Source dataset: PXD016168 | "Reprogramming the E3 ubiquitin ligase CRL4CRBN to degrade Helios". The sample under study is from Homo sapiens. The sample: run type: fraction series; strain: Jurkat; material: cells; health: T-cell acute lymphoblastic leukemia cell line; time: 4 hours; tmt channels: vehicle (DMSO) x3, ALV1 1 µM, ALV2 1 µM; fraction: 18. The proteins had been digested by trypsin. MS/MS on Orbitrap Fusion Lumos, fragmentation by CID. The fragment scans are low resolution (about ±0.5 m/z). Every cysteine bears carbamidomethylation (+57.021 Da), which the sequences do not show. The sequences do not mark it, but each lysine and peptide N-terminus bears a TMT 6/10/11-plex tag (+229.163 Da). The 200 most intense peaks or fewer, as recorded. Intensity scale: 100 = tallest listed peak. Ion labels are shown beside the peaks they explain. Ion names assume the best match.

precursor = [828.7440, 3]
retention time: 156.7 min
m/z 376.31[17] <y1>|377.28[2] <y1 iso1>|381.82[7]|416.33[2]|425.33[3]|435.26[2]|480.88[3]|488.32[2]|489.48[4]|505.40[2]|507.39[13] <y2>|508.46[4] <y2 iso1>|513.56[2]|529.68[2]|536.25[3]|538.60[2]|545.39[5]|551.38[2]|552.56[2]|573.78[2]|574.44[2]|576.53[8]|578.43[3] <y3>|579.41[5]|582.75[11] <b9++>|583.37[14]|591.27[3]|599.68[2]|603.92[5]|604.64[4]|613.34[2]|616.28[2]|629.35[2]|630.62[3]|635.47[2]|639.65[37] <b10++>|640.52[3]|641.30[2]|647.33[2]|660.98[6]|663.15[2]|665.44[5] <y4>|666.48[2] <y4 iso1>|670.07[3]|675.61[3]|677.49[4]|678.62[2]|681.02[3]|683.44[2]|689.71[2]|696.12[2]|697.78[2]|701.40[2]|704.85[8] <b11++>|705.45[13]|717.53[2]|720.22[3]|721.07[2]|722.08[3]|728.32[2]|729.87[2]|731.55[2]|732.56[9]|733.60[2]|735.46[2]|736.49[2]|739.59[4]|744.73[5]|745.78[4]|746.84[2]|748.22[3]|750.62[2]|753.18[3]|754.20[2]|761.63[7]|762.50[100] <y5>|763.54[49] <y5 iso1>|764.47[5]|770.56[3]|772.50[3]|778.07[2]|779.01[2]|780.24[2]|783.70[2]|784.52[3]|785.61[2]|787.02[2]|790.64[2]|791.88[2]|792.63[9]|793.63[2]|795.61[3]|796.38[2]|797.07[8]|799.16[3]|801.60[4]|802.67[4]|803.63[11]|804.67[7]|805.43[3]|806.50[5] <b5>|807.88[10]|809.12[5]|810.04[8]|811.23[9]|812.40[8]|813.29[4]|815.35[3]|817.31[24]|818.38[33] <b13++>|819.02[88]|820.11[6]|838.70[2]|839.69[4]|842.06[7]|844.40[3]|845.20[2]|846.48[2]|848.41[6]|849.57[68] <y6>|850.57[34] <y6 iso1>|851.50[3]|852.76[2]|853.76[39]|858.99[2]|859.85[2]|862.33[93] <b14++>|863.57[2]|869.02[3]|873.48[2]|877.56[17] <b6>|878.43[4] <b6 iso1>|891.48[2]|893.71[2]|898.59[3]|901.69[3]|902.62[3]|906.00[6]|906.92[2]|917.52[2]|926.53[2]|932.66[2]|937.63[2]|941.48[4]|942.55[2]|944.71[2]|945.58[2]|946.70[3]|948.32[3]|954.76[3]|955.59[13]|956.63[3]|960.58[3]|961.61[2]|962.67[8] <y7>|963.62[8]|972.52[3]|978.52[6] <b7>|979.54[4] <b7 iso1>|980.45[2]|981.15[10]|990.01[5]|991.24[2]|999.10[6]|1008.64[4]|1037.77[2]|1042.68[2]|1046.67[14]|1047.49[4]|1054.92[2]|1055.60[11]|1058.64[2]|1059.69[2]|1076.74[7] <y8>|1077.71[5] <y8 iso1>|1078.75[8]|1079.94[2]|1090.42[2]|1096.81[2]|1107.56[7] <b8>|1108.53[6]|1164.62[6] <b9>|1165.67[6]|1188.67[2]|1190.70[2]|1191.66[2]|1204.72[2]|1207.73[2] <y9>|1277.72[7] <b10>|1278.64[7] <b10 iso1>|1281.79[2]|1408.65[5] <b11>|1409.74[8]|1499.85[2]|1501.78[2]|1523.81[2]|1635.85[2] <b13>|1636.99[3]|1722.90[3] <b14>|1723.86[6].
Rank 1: CSAEEATEGLMNLSPSAMK
Confidence: 99%
Also possible: -
PTMs: only the fixed ones | Backbone bonds with an ion: 14 of 18 | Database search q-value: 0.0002 | Source protein: Phosphorylase b kinase regulatory subunit alpha, skeletal muscle isoform (PHKA1, P46020) | Location: 937-955 | Taxon: Homo sapiens